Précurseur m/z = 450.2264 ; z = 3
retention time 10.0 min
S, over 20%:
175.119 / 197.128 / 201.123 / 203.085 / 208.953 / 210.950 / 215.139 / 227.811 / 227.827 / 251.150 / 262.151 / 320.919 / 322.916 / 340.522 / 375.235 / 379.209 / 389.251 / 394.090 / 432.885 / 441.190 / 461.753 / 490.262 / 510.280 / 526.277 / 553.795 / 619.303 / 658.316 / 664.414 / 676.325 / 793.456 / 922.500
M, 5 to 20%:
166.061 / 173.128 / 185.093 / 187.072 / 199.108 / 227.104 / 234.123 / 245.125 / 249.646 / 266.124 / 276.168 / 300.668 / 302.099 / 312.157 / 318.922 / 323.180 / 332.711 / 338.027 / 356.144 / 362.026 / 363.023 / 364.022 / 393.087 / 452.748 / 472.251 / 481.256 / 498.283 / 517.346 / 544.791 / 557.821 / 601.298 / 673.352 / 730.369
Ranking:
1. IHQFFGEDISR | secure, 99%
Modified residues: none
Molecular formula: C61H89N17O18
Calculated mass: 1347.6571 Da
Peak identities:
175.119 y1
262.151 y2
375.235 y3
490.262 y4
619.303 y5
676.325 y6
251.150 b2
379.209 b3
526.277 b4
730.369 b6
245.125 y2-NH3
472.251 y4-H2O
601.298 y5-H2O
658.316 y6-H2O
498.283 a4
302.099 int GED

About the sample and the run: Enzyme used for proteolysis: trypsin. Note that the instrument was Orbitrap Exploris 240.